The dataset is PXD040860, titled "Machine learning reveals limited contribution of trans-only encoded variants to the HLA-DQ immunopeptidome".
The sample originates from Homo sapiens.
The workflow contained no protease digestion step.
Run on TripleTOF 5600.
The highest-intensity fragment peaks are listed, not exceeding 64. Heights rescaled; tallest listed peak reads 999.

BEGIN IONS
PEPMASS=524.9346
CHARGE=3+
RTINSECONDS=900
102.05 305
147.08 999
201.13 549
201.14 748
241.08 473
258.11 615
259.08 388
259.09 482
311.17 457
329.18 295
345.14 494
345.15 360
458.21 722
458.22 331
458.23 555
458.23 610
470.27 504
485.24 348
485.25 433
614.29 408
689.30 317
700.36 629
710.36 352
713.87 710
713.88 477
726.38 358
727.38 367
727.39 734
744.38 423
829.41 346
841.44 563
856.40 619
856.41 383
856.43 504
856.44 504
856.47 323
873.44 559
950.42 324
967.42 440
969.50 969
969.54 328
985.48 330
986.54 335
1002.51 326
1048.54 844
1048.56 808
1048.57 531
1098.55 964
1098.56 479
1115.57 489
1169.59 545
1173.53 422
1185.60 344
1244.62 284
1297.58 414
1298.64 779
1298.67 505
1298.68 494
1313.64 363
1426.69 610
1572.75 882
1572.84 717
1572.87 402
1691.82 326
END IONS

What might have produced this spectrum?
1. ISQELEELRAEQQ, probability 99%

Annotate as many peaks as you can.
102.05 (imm E) | 147.08 (y1) | 201.13 (b2) | 258.11 (y2-NH3) | 311.17 (b3-H2O) | 329.18 (b3) | 345.14 (SQE internal) | 458.22 (b4) | 458.23 (y11+++) | 470.27 (ELRA internal) | 485.25 (RAEQ internal) | 614.29 (y5-NH3) | 700.36 (b6) | 713.87 (b12++) | 726.38 (y6-H2O) | 727.38 (y6-NH3) | 744.38 (y6) | 829.41 (b7) | 856.41 (y7-NH3) | 873.44 (y7) | 985.48 (y8-NH3) | 1002.51 (y8) | 1098.55 (y9-NH3) | 1098.56 (b9) | 1115.57 (y9) | 1169.59 (b10) | 1244.62 (y10) | 1298.67 (b11) | 1426.69 (b12)